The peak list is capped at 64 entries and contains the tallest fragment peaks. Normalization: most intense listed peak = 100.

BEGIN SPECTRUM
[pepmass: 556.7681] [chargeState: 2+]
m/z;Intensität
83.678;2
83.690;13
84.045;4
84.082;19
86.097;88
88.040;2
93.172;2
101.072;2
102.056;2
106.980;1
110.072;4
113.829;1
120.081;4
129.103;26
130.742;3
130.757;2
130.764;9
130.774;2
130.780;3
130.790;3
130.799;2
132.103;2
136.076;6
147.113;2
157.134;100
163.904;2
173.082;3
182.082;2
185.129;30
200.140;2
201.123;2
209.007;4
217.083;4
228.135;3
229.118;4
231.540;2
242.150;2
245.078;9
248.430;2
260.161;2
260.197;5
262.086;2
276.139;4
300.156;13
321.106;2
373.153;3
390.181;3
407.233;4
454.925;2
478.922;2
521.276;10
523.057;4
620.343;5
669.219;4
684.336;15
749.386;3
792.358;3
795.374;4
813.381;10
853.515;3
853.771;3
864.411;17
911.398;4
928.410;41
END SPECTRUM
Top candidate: ALDEYNM(ox)KI [0.99]
Mods: oxidation on M7; Molecular formula: C48H77N11O17S; Theoretical neutral mass: 1111.5220 Da; Error: -0.3 ppm; Bond coverage: 7 of 8; From protein: Probable ATP-dependent RNA helicase DDX60 (DDX60, Q8IY21); Position in protein: 1524-1532; Organism: Homo sapiens; Neutral mass: 1111.522 Da; Residues whose order the peaks leave open: A1-L2
Assignments:
84.045 immonium E-H2O
84.082 immonium K-NH3
86.097 immonium L/I
88.040 immonium D
102.056 immonium E
132.103 y1+
136.076 immonium Y
157.134 a2+
185.129 b2+
201.123 LD-CO internal
217.083 DE-CO internal
229.118 LD internal
245.078 DE internal
260.197 y2+
262.086 NM(ox) internal
276.139 M(ox)K internal
300.156 b3+
390.181 NM(ox)K internal
407.233 y3+
521.276 y4+
620.343 y5-CH4SO+
684.336 y5+
749.386 y6-CH4SO+
795.374 y6-H2O+
813.381 y6+
864.411 y7-CH4SO+
928.410 y7+

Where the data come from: The analysed material came from Homo sapiens. Sample details: material: leukemic blasts; clinical group: acute myeloid leukemia; extract: MHC class I peptides. Sample preparation did not include digestion with a protease. Instrument of acquisition: Q Exactive HF.